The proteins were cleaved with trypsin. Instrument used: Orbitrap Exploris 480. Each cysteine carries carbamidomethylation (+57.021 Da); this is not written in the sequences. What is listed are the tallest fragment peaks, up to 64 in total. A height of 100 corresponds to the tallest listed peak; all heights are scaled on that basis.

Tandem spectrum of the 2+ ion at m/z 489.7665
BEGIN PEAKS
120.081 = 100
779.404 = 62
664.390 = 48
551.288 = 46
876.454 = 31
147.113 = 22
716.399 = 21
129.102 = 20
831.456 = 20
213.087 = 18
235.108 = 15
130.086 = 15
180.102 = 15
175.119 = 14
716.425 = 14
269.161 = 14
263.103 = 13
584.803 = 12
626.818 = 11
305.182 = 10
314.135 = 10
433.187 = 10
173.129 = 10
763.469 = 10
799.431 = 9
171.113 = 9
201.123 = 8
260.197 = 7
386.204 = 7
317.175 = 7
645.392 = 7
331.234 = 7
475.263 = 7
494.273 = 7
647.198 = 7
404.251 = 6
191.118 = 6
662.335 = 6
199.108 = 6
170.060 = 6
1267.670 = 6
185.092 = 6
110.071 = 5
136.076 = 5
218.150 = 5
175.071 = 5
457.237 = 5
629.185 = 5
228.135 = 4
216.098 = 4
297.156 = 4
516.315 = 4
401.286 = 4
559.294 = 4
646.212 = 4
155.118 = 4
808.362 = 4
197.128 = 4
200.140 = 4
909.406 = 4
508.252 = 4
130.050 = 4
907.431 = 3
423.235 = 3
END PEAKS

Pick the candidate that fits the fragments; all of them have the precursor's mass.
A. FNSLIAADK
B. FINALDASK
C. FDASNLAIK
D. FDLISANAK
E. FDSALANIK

Option C. The number of matched b and y ions is 2 for A, 3 for B, 7 for C, 5 for D and 5 for E.

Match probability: 99%
Peak labels: 120.081: imm(F), 129.102: y1-H2O, 130.086: y1-NH3, 147.113: y1, 235.108: a2, 260.197: y2, 263.103: b2, 331.234: y3, 386.204: int. ASNL, 645.392: y6, 716.425: y7, 831.456: y8
Probably mixed in: TPDLGAFTR [z=2] - 175.119: y1, 199.108: b2, 314.135: b3, 423.235: y3, 494.273: y4, 779.404: y7, 876.454: y8